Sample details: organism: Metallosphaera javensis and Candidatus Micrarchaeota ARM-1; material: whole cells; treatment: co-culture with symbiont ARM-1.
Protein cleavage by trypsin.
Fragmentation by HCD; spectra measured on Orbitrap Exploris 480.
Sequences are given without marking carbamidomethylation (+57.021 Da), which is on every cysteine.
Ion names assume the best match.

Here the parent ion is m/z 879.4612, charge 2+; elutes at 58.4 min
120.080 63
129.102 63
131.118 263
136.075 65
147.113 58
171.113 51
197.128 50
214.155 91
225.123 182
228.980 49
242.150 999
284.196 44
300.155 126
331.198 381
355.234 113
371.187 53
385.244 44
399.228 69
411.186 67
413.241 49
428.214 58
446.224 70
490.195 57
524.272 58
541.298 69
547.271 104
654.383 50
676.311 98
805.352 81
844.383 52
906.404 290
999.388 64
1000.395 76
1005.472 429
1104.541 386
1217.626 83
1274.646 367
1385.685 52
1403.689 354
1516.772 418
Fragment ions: [(147.113, "y1+"), (331.198, "y3+"), (446.224, "y4+"), (547.271, "y5+"), (676.311, "y6+"), (805.352, "y7+"), (906.404, "y8+"), (1005.472, "y9+"), (1104.541, "y10+"), (1217.626, "y11+"), (1274.646, "y12+"), (1403.689, "y13+"), (1516.772, "y14+"), (242.150, "b2+"), (355.234, "b3+"), (541.298, "b5+"), (654.383, "b6+"), (129.102, "y1-H2O+"), (428.214, "y4-H2O+"), (1385.685, "y13-H2O+"), (225.123, "b2-NH3+"), (524.272, "b5-NH3+"), (214.155, "a2+"), (171.113, "internal GL"), (300.155, "internal IEG"), (413.241, "internal IEGL")]
Proposed peptides:
1) IQIEGLVVTEETDPSK [0.99]
PTMs: none; Theoretical neutral mass: 1756.9095 Da; Backbone bonds with an ion: 13 of 15; Precursor neutral mass: 1756.908 Da; Cleavage: one end was not made by the enzyme